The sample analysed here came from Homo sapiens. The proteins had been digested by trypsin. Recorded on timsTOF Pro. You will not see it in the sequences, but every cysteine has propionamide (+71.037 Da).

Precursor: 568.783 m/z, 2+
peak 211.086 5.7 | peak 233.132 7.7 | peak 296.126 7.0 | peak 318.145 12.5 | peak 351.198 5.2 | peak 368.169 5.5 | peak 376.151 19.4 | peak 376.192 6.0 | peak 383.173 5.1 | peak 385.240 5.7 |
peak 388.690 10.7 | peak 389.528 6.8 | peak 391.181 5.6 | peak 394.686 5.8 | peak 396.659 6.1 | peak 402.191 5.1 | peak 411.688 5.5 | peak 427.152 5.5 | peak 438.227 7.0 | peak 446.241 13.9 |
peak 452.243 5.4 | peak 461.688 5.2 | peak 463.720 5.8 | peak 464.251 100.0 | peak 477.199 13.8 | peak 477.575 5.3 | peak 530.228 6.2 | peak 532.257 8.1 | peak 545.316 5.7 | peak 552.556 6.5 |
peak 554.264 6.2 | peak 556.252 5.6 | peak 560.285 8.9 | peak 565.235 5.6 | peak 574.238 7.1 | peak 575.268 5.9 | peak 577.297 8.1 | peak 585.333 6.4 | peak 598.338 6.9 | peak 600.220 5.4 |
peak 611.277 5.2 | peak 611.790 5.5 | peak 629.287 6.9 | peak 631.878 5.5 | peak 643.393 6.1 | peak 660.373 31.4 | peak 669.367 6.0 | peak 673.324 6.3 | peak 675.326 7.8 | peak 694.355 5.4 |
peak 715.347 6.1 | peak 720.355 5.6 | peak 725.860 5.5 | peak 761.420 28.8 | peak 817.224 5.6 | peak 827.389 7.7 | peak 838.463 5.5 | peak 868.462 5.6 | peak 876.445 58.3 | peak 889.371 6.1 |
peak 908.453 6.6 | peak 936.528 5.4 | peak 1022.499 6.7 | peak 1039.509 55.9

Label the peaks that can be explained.
y4	464.25
y6 +PV	660.37
y7 +T	761.42
y8 +D	876.45
y9 +Y	1039.51
b3 +PYD	376.15
b4 +T	477.20
b6 +PV	673.32
b8 +PG	827.39
y4-H2O	446.24
int(PGY)	318.15

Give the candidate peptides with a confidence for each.
#1 PYDTPVPGYK (prob. 0.99)

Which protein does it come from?
Glycogen phosphorylase, brain form (PYGB, P11216), residues 226 to 235.

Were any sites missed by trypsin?
Missed sites: 0.